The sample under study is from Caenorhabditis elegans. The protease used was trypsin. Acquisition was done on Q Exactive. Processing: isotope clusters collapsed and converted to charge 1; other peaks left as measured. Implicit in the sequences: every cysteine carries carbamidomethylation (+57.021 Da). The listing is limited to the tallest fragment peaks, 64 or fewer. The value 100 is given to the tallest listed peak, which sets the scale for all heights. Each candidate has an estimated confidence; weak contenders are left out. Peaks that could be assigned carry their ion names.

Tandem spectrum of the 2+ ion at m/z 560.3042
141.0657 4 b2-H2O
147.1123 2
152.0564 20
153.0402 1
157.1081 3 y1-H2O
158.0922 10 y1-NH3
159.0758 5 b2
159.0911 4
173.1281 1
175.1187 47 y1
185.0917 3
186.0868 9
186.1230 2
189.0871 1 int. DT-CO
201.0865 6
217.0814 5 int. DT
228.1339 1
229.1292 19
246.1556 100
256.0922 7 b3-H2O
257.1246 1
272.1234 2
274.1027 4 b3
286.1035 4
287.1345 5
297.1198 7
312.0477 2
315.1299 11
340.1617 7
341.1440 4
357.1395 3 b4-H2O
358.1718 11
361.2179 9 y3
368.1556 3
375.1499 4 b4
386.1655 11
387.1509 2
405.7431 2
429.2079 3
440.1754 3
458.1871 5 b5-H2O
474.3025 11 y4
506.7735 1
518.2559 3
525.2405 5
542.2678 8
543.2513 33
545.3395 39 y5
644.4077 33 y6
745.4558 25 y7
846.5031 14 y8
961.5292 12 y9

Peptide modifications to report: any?
No, none.

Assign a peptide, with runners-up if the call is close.
ASDTTVALSVR
Conf.: confident, 99%

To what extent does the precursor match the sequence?
Compared with the calculated m/z (560.3039), the error amounts to +0.6 ppm.

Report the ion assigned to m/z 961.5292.
The ion y9 accounts for m/z 961.5292: the last 9 residues (DTTVALSVR), charge 1+.